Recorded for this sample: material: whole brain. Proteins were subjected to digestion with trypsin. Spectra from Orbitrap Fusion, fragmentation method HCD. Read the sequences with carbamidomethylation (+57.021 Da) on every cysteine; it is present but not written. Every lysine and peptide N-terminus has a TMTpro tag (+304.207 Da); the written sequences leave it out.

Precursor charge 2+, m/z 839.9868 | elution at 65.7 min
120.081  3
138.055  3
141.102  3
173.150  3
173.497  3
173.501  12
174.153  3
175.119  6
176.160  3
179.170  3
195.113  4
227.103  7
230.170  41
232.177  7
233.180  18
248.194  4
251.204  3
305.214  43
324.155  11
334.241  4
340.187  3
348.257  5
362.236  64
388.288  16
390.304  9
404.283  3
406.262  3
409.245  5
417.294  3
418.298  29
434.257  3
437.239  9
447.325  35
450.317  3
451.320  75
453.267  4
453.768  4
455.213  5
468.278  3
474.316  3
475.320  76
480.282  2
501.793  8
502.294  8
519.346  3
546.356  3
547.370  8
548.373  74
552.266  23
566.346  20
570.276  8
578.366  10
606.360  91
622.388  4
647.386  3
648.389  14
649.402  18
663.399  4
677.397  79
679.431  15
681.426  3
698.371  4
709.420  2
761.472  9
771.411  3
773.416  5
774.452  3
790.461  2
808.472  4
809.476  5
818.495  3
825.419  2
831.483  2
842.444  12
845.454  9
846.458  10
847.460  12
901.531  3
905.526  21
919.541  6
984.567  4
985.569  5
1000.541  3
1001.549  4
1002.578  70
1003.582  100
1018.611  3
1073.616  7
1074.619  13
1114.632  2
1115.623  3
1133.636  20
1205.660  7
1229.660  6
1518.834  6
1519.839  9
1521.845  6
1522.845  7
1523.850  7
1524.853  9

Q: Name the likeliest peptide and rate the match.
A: GIMAPPEIDK
Match confidence: confident

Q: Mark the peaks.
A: 195.113 -> internal-PP; 227.103 -> internal-PE; 305.214 -> whole tag; 324.155 -> internal-PPE; 334.241 -> a1; 340.187 -> internal-PEI; 362.236 -> b1; 437.239 -> internal-PPEI; 447.325 -> a2; 451.320 -> y1; 453.267 -> y5 2+; 453.768 -> y5 2+ isotope; 455.213 -> internal-PEID; 475.320 -> b2; 501.793 -> y6 2+; 502.294 -> y6 2+ isotope; 552.266 -> internal-PPEID; 566.346 -> y2; 578.366 -> a3; 606.360 -> b3; 649.402 -> a4; 677.397 -> b4; 679.431 -> y3; 774.452 -> b5; 790.461 -> y4-H2O; 808.472 -> y4; 905.526 -> y5; 984.567 -> y6-H2O; 1000.541 -> b7; 1001.549 -> b7 isotope; 1002.578 -> y6; 1073.616 -> y7

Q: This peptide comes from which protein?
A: CRACD like (Cracdl, A0A8I6AQQ3), residues 608 to 617 (shared; other genes: 1).